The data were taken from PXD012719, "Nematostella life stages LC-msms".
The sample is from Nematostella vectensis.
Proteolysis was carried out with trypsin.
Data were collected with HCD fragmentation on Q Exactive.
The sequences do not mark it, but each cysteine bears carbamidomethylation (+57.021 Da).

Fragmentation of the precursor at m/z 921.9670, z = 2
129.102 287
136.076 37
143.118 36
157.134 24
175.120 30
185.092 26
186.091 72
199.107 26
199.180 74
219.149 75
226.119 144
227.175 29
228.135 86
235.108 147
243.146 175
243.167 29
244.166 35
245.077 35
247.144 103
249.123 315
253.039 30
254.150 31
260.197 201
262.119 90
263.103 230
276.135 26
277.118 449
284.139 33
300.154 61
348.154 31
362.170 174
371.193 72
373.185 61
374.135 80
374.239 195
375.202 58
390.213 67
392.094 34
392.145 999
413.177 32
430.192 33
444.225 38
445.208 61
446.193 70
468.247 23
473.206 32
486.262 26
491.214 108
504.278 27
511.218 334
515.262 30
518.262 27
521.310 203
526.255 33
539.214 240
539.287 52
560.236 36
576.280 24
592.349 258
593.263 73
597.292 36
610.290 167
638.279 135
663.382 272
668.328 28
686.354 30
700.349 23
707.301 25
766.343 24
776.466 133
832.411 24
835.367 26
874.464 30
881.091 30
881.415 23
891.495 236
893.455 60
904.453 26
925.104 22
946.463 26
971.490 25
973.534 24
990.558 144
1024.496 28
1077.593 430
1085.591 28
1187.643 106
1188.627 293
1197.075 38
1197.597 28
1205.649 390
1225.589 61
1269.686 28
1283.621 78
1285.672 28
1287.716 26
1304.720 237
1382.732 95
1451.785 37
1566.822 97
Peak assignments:
m/z 219.149: int(FV-CO)
m/z 228.135: int(VQ)
m/z 235.108: int(DF-CO)
m/z 243.146: int(NK)
m/z 243.167: y(2)-NH3
m/z 245.077: int(ED)
m/z 247.144: int(FV)
m/z 249.123: a(2)
m/z 260.197: y(2)
m/z 262.119: int(FN)
m/z 263.103: int(DF)
m/z 277.118: b(2)
m/z 300.154: int(DIA)
m/z 362.170: int(DFV)
m/z 371.193: int(DIAA)
m/z 374.135: b(3)-H2O
m/z 374.239: y(3)
m/z 375.202: int(FVQ)
m/z 390.213: int(FNK)
m/z 392.145: b(3)
m/z 430.192: int(QSVD)
m/z 491.214: int(EDFV)
m/z 504.278: y(4)-NH3
m/z 511.218: a(4)
m/z 521.310: y(4)
m/z 539.214: b(4)
m/z 592.349: y(5)
m/z 610.290: a(5)
m/z 638.279: b(5)
m/z 663.382: y(6)
m/z 766.343: b(6)
m/z 776.466: y(7)
m/z 835.367: b(7)-H2O
m/z 874.464: y(8)-NH3
m/z 891.495: y(8)
m/z 973.534: y(9)-NH3
m/z 990.558: y(9)
m/z 1077.593: y(10)
m/z 1187.643: y(11)-H2O
m/z 1188.627: y(11)-NH3
m/z 1205.649: y(11)
m/z 1304.720: y(12)
m/z 1451.785: y(13)
m/z 1566.822: y(14)
First choice: FEDFVQSVDIAAFNKI
Chance of being right: 99%
Lower-ranked matches: none in contention
PTMs: none
Matched intensity: 76%
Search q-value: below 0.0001
Order not shown by the fragments: F1-E2, K15-I16